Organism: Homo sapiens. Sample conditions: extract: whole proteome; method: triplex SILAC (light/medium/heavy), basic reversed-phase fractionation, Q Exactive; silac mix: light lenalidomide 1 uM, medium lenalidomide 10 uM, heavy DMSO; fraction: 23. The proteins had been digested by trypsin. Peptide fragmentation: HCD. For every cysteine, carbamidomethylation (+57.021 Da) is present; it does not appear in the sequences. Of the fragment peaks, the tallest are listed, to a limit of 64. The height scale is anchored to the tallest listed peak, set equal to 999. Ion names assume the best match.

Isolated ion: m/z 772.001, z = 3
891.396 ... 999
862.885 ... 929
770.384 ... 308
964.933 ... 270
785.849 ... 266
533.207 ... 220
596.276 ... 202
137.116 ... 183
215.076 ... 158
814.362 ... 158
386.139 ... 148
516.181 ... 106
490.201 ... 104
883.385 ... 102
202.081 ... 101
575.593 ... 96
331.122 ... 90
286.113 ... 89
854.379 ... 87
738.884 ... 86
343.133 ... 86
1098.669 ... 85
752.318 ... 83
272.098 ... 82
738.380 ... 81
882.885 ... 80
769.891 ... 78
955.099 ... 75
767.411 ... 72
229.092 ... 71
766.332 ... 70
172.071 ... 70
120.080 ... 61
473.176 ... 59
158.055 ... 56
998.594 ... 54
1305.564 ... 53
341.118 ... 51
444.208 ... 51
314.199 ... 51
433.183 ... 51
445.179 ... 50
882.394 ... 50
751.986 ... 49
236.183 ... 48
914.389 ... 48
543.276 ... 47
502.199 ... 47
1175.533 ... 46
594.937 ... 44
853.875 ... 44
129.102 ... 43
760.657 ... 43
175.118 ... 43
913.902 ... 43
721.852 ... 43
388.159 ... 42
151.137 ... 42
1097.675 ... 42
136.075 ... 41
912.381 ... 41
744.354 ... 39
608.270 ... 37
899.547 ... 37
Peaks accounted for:
  175.12 y1 +R
  596.28 y6
  912.38 y10
  608.27 y12++ +FR
  785.85 y16++
  814.36 y17++ +G
  862.89 y18++ +P
  891.40 y19++ +G
  964.93 y20++ +F
  158.06 b2 +[Carbamyl]-GG
  215.08 b3 +G
  272.10 b4 +G
  386.14 b5 +N
  533.21 b6 +F
  853.88 y18-H2O++
  854.38 y18-NH3++
  882.39 y19-H2O++
  882.89 y19-NH3++
  516.18 b6-NH3
  766.33 prec-NH3+++
  172.07 int GN
  202.08 int SN
  229.09 int GGN
  286.11 int GGGN
  120.08 imm F
  136.08 imm Y
  883.39 y19-NH3++ M+1
Top hit: [Carbamyl]-GGGGNFGPGPGSNFRGGSDGYGSGR
Confidence in the match: firm, 99%
Modified residues: carbamylation on the N-terminus
Intensity explained: 64%
Bonds covered: 12 of 24
Protein match: Heterogeneous nuclear ribonucleoproteins A2/B1 (HNRNPA2B1, P22626)
Position in protein: 214-238
Taxon: Homo sapiens
Stretches of unproven order: G1-G2, P10-N13, F14-R15, G16-D19, G20-G24